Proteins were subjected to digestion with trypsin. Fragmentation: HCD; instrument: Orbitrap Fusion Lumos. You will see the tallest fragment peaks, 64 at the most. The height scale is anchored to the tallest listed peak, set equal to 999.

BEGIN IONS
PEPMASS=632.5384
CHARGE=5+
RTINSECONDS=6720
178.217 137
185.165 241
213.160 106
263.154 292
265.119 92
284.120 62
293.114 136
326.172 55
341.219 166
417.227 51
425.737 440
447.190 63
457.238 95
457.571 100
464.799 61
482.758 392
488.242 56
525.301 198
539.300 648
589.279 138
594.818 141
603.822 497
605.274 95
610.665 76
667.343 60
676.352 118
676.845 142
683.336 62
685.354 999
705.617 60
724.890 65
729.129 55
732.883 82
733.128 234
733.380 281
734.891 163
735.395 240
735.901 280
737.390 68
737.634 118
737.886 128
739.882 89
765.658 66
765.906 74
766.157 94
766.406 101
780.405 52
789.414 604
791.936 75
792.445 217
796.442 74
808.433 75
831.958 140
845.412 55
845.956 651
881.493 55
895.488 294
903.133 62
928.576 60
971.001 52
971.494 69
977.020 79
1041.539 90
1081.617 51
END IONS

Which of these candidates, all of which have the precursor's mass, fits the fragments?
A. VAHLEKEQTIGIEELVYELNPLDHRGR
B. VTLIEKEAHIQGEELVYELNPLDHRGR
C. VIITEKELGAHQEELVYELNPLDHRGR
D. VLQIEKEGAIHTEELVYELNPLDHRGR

Choose D, VLQIEKEGAIHTEELVYELNPLDHRGR.

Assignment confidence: 99%
Labelled peaks:
525.301,y4
263.154,y4 2+
425.737,y7 2+
482.758,y8 2+
539.300,y9 2+
603.822,y10 2+
685.354,y11 2+
457.238,y11 3+
734.891,y12 2+
971.001,y16 2+
213.160,b2
341.219,b3
1081.617,b10
724.890,b13 2+
789.414,b14 2+
845.956,b15 2+
895.488,b16 2+
977.020,b17 2+
1041.539,b18 2+
735.395,y6-H2O
417.227,y7-NH3 2+
594.818,y10-H2O 2+
676.352,y11-H2O 2+
676.845,y11-NH3 2+
780.405,b14-H2O 2+
185.165,a2
265.119,internal-YE-CO
293.114,internal-YE
326.172,internal-PLD
457.571,y11 3+ isotope